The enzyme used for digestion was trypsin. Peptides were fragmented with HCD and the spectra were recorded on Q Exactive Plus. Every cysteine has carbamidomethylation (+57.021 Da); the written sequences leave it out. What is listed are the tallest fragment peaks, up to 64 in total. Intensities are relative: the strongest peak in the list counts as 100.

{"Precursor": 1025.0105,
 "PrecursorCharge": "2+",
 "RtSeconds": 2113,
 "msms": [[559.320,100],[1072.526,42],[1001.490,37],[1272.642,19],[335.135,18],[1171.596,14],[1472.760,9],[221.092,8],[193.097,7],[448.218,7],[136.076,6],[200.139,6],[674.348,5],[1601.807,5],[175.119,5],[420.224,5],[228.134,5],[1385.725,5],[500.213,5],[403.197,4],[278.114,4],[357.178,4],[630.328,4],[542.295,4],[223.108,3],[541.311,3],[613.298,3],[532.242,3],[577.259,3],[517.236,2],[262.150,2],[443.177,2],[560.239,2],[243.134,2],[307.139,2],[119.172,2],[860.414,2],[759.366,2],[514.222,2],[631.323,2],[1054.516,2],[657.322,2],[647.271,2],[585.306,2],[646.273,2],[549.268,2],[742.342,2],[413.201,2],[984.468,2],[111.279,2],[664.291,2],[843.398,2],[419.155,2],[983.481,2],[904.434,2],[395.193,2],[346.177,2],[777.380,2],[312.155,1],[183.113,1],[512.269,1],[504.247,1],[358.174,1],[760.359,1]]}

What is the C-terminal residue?
R (arginine).

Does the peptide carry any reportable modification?
The answer is no.

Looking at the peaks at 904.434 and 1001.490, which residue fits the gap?
Between the peaks lies a gap of 97.056, matching proline (P), for which the residue mass is 97.053.

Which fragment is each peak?
immonium Y = 136.076 | y1 = 175.119 | a2 = 193.097 | internal NI-CO = 200.139 | b2 = 221.092 | internal NI = 228.134 | internal IE = 243.134 | y2 = 262.150 | internal YN = 278.114 | a3 = 307.139 | b3 = 335.135 | internal NIE = 357.178 | internal DPSL = 413.201 | a4 = 420.224 | internal PTED = 443.177 | b4 = 448.218 | y5-H2O = 541.311 | y5-NH3 = 542.295 | a5 = 549.268 | y5 = 559.320 | b5-NH3 = 560.239 | b5 = 577.259 | b6-NH3 = 647.271 | y6-NH3 = 657.322 | b6 = 664.291 | y6 = 674.348 | b7-H2O = 759.366 | b7 = 777.380 | b8-H2O = 860.414 | y8 = 904.434 | y9-H2O = 983.481 | y9-NH3 = 984.468 | y9 = 1001.490 | y10-H2O = 1054.516 | y10 = 1072.526 | y11 = 1171.596 | y12 = 1272.642 | y13 = 1385.725 | y14 = 1472.760 | y15 = 1601.807

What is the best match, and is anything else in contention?
GYNIESLTVAPTEDPSLSR
Certainty: 0.99

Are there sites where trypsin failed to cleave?
No missed sites.

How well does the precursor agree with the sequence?
We calculate m/z 1025.0104, so the error is +0.1 ppm.

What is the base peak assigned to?
Ion y5 is the peak at m/z 559.320: the last 5 residues (PSLSR), charge 1+.

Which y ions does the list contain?
y1, y2, y5, y6, y8, y9, y10, y11, y12, y13, y14 and y15.